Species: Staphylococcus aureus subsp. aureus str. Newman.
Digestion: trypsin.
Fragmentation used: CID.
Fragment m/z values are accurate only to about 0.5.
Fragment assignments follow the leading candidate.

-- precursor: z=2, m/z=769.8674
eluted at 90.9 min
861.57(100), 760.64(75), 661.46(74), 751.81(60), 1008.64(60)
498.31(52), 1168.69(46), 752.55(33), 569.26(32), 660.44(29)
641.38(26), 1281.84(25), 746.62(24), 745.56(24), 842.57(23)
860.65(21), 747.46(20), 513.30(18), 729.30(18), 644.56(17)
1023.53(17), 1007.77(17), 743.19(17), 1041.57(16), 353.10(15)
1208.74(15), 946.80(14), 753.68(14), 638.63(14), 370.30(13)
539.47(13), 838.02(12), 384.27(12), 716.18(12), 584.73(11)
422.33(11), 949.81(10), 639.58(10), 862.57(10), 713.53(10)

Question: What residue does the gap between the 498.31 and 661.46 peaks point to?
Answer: The gap comes to 163.15. The residue that fits is tyrosine (Y), residue mass 163.06.

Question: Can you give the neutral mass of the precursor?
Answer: Take the m/z, subtract 1.00728, multiply what remains by 2, and you get 1537.720 Da.

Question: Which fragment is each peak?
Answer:
y7+	861.57
precursor-H2O++	760.64
y5+	661.46
y8+	1008.64
y4+	498.31
y9+	1168.69
b5-H2O+	660.44
y10++	641.38
y10+	1281.84
b4-H2O+	513.30
b8-H2O+	1023.53
b8+	1041.57
b10-H2O+	1208.74
y3+	384.27
y7-H2O++	422.33
y7+ 13C	862.57

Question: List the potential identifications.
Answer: {"EQLC[+57.0215]FSLYNAQR[+10.0083]": "near certain"}

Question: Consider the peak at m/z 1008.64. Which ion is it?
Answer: Peak m/z 1008.64 -> y8+: the last 8 residues (FSLYNAQR), charge 1+.

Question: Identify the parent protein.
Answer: HTH-type transcriptional regulator MgrA (mgrA, P0C1S0), residues 9 to 20.